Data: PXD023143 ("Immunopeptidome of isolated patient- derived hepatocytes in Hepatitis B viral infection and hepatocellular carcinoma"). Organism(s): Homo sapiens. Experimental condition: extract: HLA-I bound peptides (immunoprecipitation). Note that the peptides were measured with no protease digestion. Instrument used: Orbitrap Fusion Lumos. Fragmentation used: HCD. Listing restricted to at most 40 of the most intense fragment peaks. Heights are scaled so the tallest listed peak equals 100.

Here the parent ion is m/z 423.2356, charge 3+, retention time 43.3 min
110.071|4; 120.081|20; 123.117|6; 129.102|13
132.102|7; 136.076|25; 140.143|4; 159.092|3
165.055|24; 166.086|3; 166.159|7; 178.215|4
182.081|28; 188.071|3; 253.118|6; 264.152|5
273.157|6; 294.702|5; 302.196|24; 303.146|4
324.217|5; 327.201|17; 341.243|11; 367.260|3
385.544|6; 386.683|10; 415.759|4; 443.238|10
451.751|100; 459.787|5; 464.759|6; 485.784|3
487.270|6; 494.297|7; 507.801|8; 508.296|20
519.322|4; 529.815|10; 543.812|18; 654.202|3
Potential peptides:
#1 RRKQFADIAY	fairly confident
Mods: none | Elemental formula: C57H90N18O15 | Matched intensity: 50% | Bond coverage: 3 of 9 | Taxon: Homo sapiens | Observed mass: 1266.685 Da | Residues whose order the peaks leave open: R1-D7
Labelled peaks: imm(F) = 120.081, imm(Y) = 136.076, y1 = 182.081, y2 = 253.118, b7-NH3(2+) = 443.238, b7(2+) = 451.751, b8(2+) = 508.296, b9(2+) = 543.812